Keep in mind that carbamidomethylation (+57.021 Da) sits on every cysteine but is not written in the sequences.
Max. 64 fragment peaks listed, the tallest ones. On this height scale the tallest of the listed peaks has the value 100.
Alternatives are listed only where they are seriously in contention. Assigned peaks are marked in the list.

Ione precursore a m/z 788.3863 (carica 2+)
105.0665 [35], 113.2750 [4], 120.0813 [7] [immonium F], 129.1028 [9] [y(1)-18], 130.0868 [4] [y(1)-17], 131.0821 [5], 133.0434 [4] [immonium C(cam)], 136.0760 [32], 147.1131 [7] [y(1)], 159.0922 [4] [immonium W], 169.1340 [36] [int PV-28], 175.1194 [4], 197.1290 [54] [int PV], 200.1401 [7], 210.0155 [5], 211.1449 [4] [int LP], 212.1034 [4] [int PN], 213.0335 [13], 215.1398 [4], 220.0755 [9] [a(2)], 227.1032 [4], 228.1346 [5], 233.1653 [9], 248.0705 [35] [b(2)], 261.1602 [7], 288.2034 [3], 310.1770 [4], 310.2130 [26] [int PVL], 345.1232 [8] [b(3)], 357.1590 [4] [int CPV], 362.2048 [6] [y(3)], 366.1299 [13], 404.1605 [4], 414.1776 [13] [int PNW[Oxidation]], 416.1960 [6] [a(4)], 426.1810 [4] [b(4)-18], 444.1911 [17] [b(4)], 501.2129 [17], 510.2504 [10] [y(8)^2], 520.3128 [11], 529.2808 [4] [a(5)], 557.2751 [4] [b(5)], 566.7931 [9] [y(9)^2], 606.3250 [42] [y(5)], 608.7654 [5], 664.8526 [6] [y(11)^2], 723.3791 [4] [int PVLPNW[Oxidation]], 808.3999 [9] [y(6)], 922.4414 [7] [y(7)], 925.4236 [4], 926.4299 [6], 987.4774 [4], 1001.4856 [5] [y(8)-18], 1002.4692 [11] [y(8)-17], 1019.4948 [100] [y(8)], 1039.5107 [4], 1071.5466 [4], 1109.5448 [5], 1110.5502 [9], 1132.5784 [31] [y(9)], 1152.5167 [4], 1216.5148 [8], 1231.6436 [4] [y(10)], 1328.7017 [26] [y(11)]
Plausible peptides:
#1 SCPVLPNW[Oxidation]PFNTK | 0.90
Modifications: oxidation on W8
Molecular formula: C72H106N18O20S
Calculated monoisotopic mass: 1574.7551 Da
Error: +1.8 ppm
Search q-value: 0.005
Precursor neutral mass: 1574.758 Da

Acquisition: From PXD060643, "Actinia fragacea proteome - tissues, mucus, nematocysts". The sample was prepared from Actinia fragacea. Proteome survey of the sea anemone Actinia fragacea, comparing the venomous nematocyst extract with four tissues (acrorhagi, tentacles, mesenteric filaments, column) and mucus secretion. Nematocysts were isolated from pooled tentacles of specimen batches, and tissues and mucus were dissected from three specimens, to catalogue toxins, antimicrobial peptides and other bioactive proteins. Sample details: extract: SDT buffer protein extract, trypsin digest. Protease: trypsin. Acquired on Q Exactive HF with HCD.